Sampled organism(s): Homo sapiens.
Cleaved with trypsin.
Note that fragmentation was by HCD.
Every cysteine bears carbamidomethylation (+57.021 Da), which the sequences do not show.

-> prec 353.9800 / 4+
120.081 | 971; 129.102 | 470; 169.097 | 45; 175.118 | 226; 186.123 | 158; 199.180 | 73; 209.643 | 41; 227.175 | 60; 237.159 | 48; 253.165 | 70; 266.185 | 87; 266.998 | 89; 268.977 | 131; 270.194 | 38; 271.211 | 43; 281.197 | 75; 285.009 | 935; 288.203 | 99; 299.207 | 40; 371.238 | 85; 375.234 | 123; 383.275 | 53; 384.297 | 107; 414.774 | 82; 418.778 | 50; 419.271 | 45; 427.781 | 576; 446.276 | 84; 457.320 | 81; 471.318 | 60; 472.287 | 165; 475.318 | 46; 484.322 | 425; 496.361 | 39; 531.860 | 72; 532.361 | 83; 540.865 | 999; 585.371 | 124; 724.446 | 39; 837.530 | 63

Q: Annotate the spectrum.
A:
175.118,y1
288.203,y2
375.234,y3
472.287,y4
585.371,y5
371.238,y6^2+
427.781,y7^2+
484.322,y8^2+
540.865,y9^2+
446.276,b4
414.774,b7^2+
471.318,b8^2+
270.194,y2-H2O
724.446,y6-NH3
837.530,y7-NH3
418.778,y7-H2O^2+
419.271,y7-NH3^2+
475.318,y8-H2O^2+
531.860,y9-H2O^2+
186.123,int. GK
199.180,int. LL-CO
227.175,int. LL
299.207,int. GKL
383.275,int. LLR
496.361,int. LLLR
120.081,immonium F
532.361,y9-H2O^2+ iso1

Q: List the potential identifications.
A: FGKLLLRLPSLR - high

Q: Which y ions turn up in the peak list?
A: y1, y2, y3, y4, y5, y6, y7, y8 and y9.

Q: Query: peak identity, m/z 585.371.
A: The ion at m/z 585.371 is y5, corresponding to the last 5 residues (LPSLR), charge 1+.

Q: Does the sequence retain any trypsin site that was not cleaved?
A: Yes, 2: after K3 and R7.